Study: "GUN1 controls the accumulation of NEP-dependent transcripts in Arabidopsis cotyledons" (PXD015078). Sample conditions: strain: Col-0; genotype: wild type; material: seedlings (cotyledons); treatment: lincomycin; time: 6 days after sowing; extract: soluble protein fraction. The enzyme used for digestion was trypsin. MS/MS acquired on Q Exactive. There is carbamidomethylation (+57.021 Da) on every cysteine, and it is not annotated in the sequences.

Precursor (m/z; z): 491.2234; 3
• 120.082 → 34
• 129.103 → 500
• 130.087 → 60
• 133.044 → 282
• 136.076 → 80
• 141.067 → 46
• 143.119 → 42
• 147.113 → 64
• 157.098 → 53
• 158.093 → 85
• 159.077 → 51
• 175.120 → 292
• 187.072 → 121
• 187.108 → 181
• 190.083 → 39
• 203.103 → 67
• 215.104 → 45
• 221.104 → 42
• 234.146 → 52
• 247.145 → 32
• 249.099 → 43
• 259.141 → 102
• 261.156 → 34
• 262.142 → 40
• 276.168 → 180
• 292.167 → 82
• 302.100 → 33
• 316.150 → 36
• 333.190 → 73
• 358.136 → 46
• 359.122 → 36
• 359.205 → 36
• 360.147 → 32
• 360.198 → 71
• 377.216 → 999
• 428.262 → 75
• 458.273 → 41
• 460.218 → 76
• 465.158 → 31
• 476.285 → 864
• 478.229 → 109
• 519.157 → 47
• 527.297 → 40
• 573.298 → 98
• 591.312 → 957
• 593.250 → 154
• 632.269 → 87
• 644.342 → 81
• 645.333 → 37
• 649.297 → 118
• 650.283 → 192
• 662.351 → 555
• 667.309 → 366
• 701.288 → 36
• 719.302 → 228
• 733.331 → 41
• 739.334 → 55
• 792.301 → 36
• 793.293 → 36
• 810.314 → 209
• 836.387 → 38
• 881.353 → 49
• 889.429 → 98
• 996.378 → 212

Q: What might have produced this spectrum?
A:
* KYGEDGCADVTTR (0.99)

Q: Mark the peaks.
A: {"y1 +R": 175.12, "y2 +T": 276.17, "y3 +T": 377.22, "y4 +V": 476.29, "y5 +D": 591.31, "y6 +A": 662.35, "b2 +KY": 292.17, "b4 +GE": 478.23, "b6 +DG": 650.28, "b7 +C": 810.31, "b8 +A": 881.35, "b9 +D": 996.38, "y1-NH3": 158.09, "y2-NH3": 259.14, "y3-H2O": 359.21, "y4-H2O": 458.27, "y5-H2O": 573.30, "y6-H2O": 644.34, "b4-H2O": 460.22, "b6-H2O": 632.27, "b7-H2O": 792.30, "b7-NH3": 793.29, "internal-GE-CO": 159.08, "internal-GE": 187.07, "internal-DV-CO": 187.11, "internal-TT": 203.10, "internal-DV": 215.10, "internal-GED": 302.10, "internal-DVT": 316.15, "internal-GEDG": 359.12, "imm C(cam)": 133.04, "imm Y": 136.08}

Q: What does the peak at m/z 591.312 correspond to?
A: The peak at m/z 591.312 is y5: the last 5 residues (DVTTR), charge 1+.

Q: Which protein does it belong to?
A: Ferredoxin--nitrite reductase, chloroplastic (NIR1, Q39161), residues 154 to 166 (shared; other genes: 3).

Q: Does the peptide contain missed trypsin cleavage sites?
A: n = 1; after K1.